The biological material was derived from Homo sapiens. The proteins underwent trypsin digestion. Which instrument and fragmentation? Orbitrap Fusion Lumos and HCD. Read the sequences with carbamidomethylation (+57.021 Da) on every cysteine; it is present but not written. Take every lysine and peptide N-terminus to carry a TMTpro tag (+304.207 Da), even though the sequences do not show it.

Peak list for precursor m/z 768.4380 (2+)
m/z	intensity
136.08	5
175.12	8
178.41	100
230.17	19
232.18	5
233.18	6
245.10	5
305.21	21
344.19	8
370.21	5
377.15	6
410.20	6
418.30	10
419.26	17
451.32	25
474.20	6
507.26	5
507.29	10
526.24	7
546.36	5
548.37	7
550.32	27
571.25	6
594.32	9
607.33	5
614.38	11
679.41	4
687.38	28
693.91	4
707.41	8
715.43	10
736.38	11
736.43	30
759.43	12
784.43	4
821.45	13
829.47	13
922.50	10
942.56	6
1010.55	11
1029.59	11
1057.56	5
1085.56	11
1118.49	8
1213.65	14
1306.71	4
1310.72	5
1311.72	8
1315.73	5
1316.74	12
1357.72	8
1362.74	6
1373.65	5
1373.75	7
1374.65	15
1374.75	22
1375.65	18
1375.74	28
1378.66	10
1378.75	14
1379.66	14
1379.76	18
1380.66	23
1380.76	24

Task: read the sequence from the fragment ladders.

Since the precursor at m/z 768.4380 has charge 2+, its neutral mass is 1534.861 Da.

y series, C-terminal end first, starting from the mass of water plus a proton (19.018):
y1 451.32: +432.30 = K(+304.21)
y2 614.38: +163.06 = Y
y3 715.43: +101.05 = T
y4 829.47: +114.04 = N
y5 942.56: +113.09 = L/I
y6 1029.59: +87.03 = S
Going from the last y ion to the whole peptide (MH+): 506.28 = maybe A + M, or D + S, after taking off the terminal +304.21; order not shown

Stepping through the b ions from the N-terminus, beginning from a proton (1.007):
b(n) 507.29: +506.28 = maybe A + M, or D + S, or T + T, after taking off the terminal +304.21; order not shown
b(n) 594.32: +87.03 = S
b(n) 707.41: +113.09 = L/I
b(n) 821.45: +114.04 = N
b(n) 922.50: +101.05 = T
b(n) 1085.56: +163.06 = Y
From the final b ion to the whole peptide (MH+ minus water): 432.30 = K(+304.21)

These singly charged ions give only part of the sequence: [506.28]SLNTYK. Each L may be isoleucine.

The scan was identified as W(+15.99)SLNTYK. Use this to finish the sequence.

(+304.21)-W(+15.99) weighs 506.281, for the gap of 506.28.
Whole peptide: calculated 1534.864 Da, measured 1534.861.

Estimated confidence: good, 90%
Marked peaks:
451.32	y1
614.38	y2
715.43	y3
829.47	y4
942.56	y5
1029.59	y6
507.29	b1
594.32	b2
707.41	b3
821.45	b4
922.50	b5
1085.56	b6
679.41	a3
1057.56	a6
759.43	p-H2O^2
136.08	immonium Y
305.21	tag ion